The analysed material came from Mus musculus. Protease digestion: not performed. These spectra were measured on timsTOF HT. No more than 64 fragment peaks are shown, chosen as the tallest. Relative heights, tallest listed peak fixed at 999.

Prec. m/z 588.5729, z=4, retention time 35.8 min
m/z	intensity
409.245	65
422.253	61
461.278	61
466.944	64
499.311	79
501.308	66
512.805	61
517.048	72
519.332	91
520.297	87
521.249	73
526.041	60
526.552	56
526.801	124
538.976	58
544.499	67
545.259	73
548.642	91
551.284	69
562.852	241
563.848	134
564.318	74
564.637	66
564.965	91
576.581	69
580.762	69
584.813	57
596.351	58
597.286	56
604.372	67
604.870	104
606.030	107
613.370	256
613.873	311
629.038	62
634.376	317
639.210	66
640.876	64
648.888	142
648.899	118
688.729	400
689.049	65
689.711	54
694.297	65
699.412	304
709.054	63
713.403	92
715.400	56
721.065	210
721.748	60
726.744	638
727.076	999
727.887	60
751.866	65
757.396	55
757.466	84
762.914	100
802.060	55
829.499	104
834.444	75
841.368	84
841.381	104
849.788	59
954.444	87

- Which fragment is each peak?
  409.245 y11³⁺, 519.332 y9²⁺, 521.249 int(NYSR), 562.852 y10²⁺, 604.372 y11-H2O²⁺, 604.870 y11-NH3²⁺, 613.370 y11²⁺, 613.873 y11²⁺ M+1, 634.376 y17³⁺, 648.888 y12²⁺, 688.729 y18³⁺, 694.297 b5, 699.412 y13²⁺, 726.744 y19³⁺, 727.076 y19³⁺ M+1, 829.499 y15²⁺, 841.368 b6, 954.444 b7

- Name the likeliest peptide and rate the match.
  1) (ac)-MNYSRFLTATSLARKPSPIR (prob. 0.99)

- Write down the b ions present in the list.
  b5, b6 and b7.

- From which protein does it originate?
  Kynurenine/alpha-aminoadipate aminotransferase, mitochondrial (Aadat, Q9WVM8), residues 1 to 20.